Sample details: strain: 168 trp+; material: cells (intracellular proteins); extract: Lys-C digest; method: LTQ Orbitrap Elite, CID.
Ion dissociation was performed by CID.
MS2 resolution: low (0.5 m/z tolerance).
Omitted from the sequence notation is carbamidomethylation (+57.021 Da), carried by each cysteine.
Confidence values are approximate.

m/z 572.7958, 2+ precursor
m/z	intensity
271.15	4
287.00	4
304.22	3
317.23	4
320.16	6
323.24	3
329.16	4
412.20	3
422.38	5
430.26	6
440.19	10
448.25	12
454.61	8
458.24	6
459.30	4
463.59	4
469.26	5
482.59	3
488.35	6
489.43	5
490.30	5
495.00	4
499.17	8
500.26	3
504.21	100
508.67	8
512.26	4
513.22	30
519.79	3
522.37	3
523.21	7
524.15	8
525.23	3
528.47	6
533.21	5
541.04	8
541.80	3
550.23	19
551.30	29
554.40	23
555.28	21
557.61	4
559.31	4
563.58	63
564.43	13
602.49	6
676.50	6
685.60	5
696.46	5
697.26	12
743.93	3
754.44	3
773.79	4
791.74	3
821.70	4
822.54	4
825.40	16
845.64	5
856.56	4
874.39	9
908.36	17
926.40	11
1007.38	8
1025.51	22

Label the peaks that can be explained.
- b_3, 271.15
- y_3, 320.16
- y_5-H2O, 430.26
- y_5, 448.25
- b_5, 469.26
- b_6-H2O, 550.23
- b_6-NH3, 551.30
- y_6-H2O, 559.31
- precursor-H2O²⁺, 563.58
- b_7, 697.26
- b_8, 754.44
- b_9, 825.40
- y_9, 874.39
- b_10-H2O, 908.36
- b_10, 926.40
- b_11, 1025.51

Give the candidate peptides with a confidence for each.
VGNPTVEGATVT
Certainty: 0.99

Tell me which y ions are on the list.
y3, y5 and y9.

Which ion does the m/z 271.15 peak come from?
m/z 271.15 is assigned as b_3, that is, the first 3 residues (VGN), charge 1+.